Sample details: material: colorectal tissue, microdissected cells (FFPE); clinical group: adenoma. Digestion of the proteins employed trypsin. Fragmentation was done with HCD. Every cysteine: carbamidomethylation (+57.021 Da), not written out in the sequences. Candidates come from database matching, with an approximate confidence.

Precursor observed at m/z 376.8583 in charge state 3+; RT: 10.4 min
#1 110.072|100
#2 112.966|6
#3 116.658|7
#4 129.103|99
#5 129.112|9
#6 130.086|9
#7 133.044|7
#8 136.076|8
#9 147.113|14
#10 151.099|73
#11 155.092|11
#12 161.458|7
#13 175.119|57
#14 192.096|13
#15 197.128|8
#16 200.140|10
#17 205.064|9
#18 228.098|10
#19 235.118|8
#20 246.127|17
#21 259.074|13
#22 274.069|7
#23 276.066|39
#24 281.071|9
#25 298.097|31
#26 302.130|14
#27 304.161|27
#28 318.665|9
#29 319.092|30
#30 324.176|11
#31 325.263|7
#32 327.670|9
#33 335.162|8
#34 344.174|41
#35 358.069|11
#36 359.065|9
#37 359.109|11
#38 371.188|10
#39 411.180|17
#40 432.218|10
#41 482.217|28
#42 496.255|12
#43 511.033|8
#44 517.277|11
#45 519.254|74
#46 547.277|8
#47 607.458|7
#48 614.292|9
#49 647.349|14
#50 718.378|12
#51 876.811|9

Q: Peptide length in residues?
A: The peptide has 9 residues.

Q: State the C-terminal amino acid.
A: That is arginine (R).

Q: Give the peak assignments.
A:
| m/z | ion |
|---|---|
| 175.12 | y1 |
| 304.16 | y2 |
| 432.22 | y3 |
| 519.25 | y4 |
| 647.35 | y5 |
| 324.18 | y5 2+ |
| 718.38 | y6 |
| 496.26 | y8 2+ |
| 298.10 | b2 |
| 411.18 | b3 |
| 482.22 | b4 |
| 371.19 | precursor-NH3 3+ |
| 200.14 | internal-AK |
| 110.07 | Imm-H |
| 129.11 | Imm-R |
| 133.04 | Imm-C(cam) |

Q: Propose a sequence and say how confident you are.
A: HCIAKSQER (confidence 99%)

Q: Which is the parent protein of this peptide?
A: Argininosuccinate synthase (ASS1, P00966), residues 336 to 344.

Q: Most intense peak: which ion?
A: The signal at m/z 110.072 corresponds to Imm-H, namely the immonium ion of histidine.